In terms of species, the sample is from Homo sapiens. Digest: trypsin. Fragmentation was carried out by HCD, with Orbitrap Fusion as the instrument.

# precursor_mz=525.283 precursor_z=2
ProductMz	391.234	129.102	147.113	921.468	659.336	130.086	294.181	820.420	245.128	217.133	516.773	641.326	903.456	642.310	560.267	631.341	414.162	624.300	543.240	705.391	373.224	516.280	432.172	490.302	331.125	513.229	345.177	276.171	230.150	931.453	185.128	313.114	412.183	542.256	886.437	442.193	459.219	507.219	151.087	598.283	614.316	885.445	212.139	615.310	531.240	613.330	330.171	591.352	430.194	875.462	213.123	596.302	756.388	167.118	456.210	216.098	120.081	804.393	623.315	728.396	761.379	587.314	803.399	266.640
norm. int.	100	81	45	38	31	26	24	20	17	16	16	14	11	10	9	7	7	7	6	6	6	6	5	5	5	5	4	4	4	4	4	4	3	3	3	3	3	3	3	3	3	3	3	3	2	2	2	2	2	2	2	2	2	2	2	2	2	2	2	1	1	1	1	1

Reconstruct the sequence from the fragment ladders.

The precursor has m/z 525.283 and charge 2+, which gives a neutral mass of 1048.551 Da.

y series, C-terminal residue first, counted from water plus a proton (19.018):
y1 147.113: +128.095 = K
y2 294.181: +147.068 = F
y3 391.234: +97.053 = P
y4 490.302: +99.068 = V
y5 591.352: +101.050 = T
y6 705.391: +114.039 = N
y7 820.420: +115.029 = D
y8 921.468: +101.048 = T
Taking the last y ion from MH+ leaves 128.09 = K

b ions read from the N-terminal end; the starting point is a proton (1.007):
b2 230.150: +229.143 = a gap consistent with K + T
b3 345.177: +115.027 = D
b4 459.219: +114.042 = N
b5 560.267: +101.048 = T
b6 659.336: +99.069 = V
b7 756.388: +97.052 = P
b8 903.456: +147.068 = F
Taking water and the last b ion from MH+ leaves 128.09 = K

Result: KTDNTVPFK, 1048.555 Da (calculated).

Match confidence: very strong, 99%
Annotated peaks: 120.081 [F immonium]; 129.102 [y1-H2O]; 130.086 [y1-NH3]; 147.113 [y1]; 212.139 [b2-H2O]; 213.123 [b2-NH3]; 216.098 [int. NT]; 217.133 [int. PF-CO]; 230.150 [b2]; 245.128 [int. PF]; 276.171 [y2-H2O]; 294.181 [y2]; 313.114 [int. TDN-H2O]; 330.171 [b6++]; 331.125 [int. TDN]; 345.177 [b3]; 373.224 [y3-H2O]; 391.234 [y3]; 430.194 [int. DNTV]; 432.172 [int. TDNT]; 442.193 [b4-NH3]; 459.219 [b4]; 490.302 [y4]; 516.280 [parent-H2O++]; 516.773 [parent-NH3++]; 542.256 [b5-H2O]; 543.240 [b5-NH3]; 560.267 [b5]; 591.352 [y5]; 631.341 [a6]; 641.326 [b6-H2O]; 642.310 [b6-NH3]; 659.336 [b6]; 705.391 [y6]; 728.396 [a7]; 756.388 [b7]; 803.399 [y7-NH3]; 820.420 [y7]; 875.462 [a8]; 885.445 [b8-H2O]; 886.437 [b8-NH3]; 903.456 [b8]; 921.468 [y8]